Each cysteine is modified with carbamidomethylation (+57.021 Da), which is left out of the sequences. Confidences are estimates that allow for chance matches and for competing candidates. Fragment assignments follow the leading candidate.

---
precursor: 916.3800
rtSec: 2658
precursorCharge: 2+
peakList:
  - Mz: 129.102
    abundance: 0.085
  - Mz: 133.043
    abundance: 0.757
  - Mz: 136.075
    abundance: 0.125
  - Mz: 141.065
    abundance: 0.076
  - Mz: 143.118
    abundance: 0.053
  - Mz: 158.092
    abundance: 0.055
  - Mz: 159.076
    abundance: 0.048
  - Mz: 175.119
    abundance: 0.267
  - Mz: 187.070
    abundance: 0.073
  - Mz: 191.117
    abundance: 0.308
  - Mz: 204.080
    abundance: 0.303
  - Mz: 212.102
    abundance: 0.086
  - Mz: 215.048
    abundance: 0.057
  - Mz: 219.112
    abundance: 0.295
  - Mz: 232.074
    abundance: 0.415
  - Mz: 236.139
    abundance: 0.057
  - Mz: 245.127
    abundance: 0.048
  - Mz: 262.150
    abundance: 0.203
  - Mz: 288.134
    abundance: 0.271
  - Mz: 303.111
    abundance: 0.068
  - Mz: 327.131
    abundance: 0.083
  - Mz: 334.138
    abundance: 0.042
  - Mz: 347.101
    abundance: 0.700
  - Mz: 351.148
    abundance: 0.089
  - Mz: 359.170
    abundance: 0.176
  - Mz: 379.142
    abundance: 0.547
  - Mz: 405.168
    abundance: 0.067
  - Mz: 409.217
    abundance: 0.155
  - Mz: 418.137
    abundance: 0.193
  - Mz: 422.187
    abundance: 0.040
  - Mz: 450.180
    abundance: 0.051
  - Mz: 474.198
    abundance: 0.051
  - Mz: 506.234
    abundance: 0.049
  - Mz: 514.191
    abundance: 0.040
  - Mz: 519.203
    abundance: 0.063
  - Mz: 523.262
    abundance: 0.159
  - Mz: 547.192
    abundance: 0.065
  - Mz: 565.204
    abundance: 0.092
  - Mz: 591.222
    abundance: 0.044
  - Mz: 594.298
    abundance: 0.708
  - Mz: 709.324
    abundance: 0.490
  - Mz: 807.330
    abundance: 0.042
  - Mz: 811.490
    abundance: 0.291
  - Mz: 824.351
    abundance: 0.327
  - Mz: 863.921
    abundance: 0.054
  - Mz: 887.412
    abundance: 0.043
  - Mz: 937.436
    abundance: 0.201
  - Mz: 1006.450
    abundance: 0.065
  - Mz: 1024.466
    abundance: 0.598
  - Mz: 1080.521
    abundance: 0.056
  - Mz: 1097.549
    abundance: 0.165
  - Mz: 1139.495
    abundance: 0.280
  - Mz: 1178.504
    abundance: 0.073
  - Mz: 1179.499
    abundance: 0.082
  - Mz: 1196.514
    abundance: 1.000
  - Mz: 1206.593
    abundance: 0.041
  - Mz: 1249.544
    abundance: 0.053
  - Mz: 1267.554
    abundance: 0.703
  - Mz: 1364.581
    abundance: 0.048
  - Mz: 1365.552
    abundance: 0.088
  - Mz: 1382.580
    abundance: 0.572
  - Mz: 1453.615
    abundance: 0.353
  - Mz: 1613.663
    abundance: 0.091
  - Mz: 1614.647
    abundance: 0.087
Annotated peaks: 175.119 y1 +R; 262.150 y2 +S; 409.217 y3 +F; 523.262 y4 +N; 594.298 y5 +A; 709.324 y6 +D; 824.351 y7 +D; 937.436 y8 +L; 1024.466 y9 +S; 1139.495 y10 +D; 1196.514 y11 +G; 1267.554 y12 +A; 1382.580 y13 +D; 1453.615 y14 +A; 807.330 y15^2 +C; 219.112 b2 +FA; 379.142 b3 +C; 450.180 b4 +A; 565.204 b5 +D; 158.092 y1-17; 245.127 y2-17; 506.234 y4-17; 1006.450 y9-18; 1178.504 y11-18; 1179.499 y11-17; 1249.544 y12-18; 1365.552 y13-17; 547.192 b5-18; 191.117 a2; 351.148 a3; 422.187 a4; 159.076 int. AD-28; 187.070 int. AD; 204.080 int. AC-28; 232.074 int. AC; 303.111 int. ACA; 347.101 int. CAD; 418.137 int. ACAD; 133.043 Imm-C(cam)
ID: FACADAGDSLDDANFSR
Probability: 99%
Next best: none close
Modifications: only the fixed ones
Monoisotopic mass: 1830.7479 Da
Matched intensity: 83%
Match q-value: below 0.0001
Species: Phaeodactylum tricornutum
Observed mass: 1830.745 Da

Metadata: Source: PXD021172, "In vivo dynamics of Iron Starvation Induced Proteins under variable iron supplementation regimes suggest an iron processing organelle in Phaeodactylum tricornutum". The biological material was derived from Phaeodactylum tricornutum. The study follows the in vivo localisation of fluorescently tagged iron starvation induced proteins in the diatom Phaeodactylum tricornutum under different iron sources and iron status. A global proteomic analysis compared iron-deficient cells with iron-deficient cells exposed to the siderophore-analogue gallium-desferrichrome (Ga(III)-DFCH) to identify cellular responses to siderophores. Recorded for this sample: material: cells. Digestion: trypsin. The spectra were recorded on Q Exactive Plus.